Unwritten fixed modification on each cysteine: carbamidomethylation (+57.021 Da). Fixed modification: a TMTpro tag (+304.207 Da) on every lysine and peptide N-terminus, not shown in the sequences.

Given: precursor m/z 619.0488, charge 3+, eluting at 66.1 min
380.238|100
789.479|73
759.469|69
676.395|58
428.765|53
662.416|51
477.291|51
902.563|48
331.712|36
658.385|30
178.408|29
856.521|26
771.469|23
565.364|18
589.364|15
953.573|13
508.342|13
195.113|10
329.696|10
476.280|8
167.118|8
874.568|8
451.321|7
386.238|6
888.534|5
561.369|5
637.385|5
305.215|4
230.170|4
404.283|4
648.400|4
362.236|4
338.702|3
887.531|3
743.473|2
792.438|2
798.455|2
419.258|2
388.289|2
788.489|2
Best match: GGGLSLLPPPPGGK (99%)
Monoisotopic mass: 1854.1224 Da
Precursor error: +1.2 ppm
Share of listed intensity explained: 90%
Backbone bonds with an ion: 13 of 13
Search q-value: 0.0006
From protein: Adaptin ear-binding coat-associated protein 1 (NECAP1, Q8NC96)
Protein positions: 181-194
Peak annotations: 380.238 y5^2; 789.479 b6; 759.469 y5; 676.395 b5; 428.765 y6^2; 662.416 y4; 477.291 y7^2; 902.563 b7; 331.712 y4^2; 658.385 b5-18; 856.521 y6; 771.469 b6-18; 565.364 y3; 589.364 b4; 953.573 y7; 508.342 y2; 195.113 internal-PP; 476.280 b3; 167.118 internal-PP-28; 874.568 a7; 451.321 y1; 561.369 a4; 305.215 intact tag; 648.400 a5; 362.236 b1; 419.258 b2

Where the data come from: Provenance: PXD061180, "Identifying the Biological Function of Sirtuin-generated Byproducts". The origin of the sample is Homo sapiens. Protease for the digest: trypsin. Acquired on Orbitrap Fusion Lumos with HCD.